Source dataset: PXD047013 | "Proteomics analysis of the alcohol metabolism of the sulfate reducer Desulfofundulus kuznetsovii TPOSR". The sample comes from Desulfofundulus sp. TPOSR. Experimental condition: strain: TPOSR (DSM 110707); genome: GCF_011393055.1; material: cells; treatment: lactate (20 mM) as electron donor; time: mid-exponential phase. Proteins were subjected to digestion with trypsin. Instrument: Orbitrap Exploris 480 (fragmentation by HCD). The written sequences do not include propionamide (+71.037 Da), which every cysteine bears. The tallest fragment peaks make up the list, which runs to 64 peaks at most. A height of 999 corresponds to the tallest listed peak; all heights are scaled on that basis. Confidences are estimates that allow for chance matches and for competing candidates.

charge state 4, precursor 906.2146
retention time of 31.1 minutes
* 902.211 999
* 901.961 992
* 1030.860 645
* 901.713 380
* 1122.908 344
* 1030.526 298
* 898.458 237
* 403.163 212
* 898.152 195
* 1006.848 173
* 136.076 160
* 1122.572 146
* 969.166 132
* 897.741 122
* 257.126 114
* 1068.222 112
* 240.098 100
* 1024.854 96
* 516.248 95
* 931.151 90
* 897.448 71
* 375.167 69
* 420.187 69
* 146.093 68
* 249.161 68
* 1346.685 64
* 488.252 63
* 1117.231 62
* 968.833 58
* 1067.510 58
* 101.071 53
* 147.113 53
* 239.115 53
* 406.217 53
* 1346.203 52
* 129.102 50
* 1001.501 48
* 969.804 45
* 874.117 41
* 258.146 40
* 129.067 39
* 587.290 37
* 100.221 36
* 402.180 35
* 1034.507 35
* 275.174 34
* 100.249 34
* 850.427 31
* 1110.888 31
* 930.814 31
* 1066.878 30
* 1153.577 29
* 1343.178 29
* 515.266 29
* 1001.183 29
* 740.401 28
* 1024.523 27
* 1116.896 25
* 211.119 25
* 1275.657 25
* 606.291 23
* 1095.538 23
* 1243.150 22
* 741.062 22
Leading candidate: QQYIANNVAAAEEERKQAEALRQQYLAEMQK
Conf.: 90%
Competing matches: none found
Monoisotopic mass: 3620.8005 Da
Intensity explained: 77%
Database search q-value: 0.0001
Source protein: ATP synthase subunit b (atpF, A0A1M6HP03)
Precursor neutral mass: 3620.829 Da
Ion assignments:
147.113  y1+
275.174  y2+
406.217  y3+
606.291  y5+
850.427  y21+++
874.117  y22+++
1346.203  y23++
930.814  y24+++
968.833  y25+++
1006.848  y26+++
1030.526  y27+++
1068.222  y28+++
1122.572  y29+++
257.126  b2+
420.187  b3+
129.102  y1-H2O+
258.146  y2-NH3+
239.115  b2-H2O+
240.098  b2-NH3+
402.180  b3-H2O+
403.163  b3-NH3+
515.266  b4-H2O+
516.248  b4-NH3+
587.290  b5-NH3+
101.071  a1+
901.713  precursor-H2O++++
901.961  precursor-NH3++++
136.076  Imm-Y
902.211  precursor-NH3++++ 13C
931.151  y24+++ 13C
969.166  y25+++ 13C
1030.860  y27+++ 13C
1122.908  y29+++ 13C